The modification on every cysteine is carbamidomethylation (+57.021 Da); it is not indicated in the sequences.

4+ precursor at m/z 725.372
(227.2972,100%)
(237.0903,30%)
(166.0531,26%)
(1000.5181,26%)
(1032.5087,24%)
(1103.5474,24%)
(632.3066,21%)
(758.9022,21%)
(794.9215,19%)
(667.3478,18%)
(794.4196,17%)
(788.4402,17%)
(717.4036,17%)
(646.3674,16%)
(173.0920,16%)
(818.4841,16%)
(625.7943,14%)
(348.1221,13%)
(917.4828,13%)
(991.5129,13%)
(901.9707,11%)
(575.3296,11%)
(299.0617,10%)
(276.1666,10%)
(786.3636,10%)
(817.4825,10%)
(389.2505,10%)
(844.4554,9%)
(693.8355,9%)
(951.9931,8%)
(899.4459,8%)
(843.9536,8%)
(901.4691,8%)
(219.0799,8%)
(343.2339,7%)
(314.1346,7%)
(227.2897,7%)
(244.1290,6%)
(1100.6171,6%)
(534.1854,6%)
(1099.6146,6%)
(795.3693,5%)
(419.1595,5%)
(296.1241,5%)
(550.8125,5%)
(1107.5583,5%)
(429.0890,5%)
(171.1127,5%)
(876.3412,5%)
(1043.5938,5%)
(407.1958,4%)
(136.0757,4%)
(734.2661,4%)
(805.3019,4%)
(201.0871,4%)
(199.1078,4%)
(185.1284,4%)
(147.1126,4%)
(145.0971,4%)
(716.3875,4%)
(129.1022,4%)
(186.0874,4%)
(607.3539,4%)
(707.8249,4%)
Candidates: {"TAAINADELPTDVAGGEVLLDRHQQHK": "90%"}
Chemical formula: C123H200N38O43
Share of listed intensity explained: 31%
Bonds covered: 10 of 26
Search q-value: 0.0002
Protein match: Spectrin alpha chain, erythrocytic 1 (SPTA1, P02549)
Position in protein: 390-416
Taxon: Homo sapiens
Precursor neutral mass: 2897.459 Da
Stretches of unproven order: T1-A2, I4-E8, G15-H26
Identified fragments: y1-H2O at 129.1022, a2 at 145.0971, y1 at 147.1126, b2 at 173.0920, int(AGG) at 186.0874, b3 at 244.1290, int(PTD-H2O) at 296.1241, int(PTD) at 314.1346, y18+++ at 667.3478, y13++ at 758.9022, b8 at 786.3636, y14++ at 794.4196, y14++ 13C at 794.9215, y15++ at 843.9536, y15++ 13C at 844.4554, b9 at 899.4459, y16++ at 901.4691, y16++ 13C at 901.9707, y17++ at 951.9931, y18-H2O++ at 991.5129, y18++ at 1000.5181

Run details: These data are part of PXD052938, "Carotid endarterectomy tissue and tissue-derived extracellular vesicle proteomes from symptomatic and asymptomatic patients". The sample under study is from Homo sapiens. The enzyme used for digestion was trypsin. Run on Orbitrap Exploris 480, fragmented with HCD.